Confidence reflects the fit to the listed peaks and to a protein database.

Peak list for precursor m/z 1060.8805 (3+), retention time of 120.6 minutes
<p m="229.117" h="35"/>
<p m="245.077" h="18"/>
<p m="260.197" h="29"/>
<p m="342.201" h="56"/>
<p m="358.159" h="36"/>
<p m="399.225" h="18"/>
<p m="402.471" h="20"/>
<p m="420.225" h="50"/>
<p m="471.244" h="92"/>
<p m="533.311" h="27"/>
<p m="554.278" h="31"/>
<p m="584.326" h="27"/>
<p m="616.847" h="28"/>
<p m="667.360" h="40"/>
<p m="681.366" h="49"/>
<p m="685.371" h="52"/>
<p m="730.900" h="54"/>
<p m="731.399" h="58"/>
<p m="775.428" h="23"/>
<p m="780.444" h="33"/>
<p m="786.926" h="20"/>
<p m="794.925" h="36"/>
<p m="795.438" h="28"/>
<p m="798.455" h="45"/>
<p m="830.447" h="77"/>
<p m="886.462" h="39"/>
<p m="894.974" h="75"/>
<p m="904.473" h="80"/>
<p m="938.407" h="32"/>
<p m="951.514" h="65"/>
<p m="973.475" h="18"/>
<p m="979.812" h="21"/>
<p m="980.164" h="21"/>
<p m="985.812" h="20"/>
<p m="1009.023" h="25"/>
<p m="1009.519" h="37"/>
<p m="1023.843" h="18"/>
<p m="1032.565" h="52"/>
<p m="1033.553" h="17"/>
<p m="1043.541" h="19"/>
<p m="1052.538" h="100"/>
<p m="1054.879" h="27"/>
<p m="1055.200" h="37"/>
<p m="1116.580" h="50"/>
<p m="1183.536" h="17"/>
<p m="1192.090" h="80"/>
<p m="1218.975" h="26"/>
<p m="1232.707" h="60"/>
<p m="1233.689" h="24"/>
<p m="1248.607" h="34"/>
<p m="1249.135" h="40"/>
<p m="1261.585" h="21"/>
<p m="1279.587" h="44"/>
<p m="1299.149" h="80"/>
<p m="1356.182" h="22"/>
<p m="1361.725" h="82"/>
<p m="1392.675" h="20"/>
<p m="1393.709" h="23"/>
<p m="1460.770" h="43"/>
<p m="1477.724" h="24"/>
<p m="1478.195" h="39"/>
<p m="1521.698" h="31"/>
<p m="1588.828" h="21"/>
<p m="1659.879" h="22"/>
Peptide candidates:
1) ILDELTLC[+47.9847]KSDLEAQVESLKEELLC[+57.0215]LK	0.45
2) ILDELTLC[+47.9847]KSDLEAQVESLKEELIC[+57.0215]LK	0.45
I/L variants: identical fragment masses.
Neutral mass: 3179.620 Da
Peak annotations for the leading candidate:
y2	260.197
y3	420.225
y4	533.311
y6	775.428
y7	904.473
y8	1032.565
y10^2	616.847
y11	1361.725
y11^2	681.366
y12^2	730.900
y13	1588.828
y13^2	794.925
y14	1659.879
y14^2	830.447
y15^2	894.974
y16^2	951.514
y17^2	1009.023
y18^2	1052.538
y19^2	1116.580
y20^2	1192.090
y21^2	1248.607
y22^2	1299.149
y25^2	1477.724
b3	342.201
b4	471.244
b5	584.326
b6	685.371
b7	798.455
b11	1279.587
b12	1392.675
y7-18	886.462
y18-18^2	1043.541
b6-18	667.360
b7-18	780.444
b11-18	1261.585
p-18^3	1054.879
p-17^3	1055.200
internal LD	229.117
internal DE	245.077
internal LDE	358.159
y12^2 iso1	731.399
y17^2 iso1	1009.519

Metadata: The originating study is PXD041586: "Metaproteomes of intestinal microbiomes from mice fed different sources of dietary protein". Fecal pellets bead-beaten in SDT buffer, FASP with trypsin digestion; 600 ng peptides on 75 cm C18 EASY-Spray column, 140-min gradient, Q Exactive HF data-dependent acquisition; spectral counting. Proteolysis: trypsin. Recorded with HCD fragmentation (instrument: Q Exactive HF).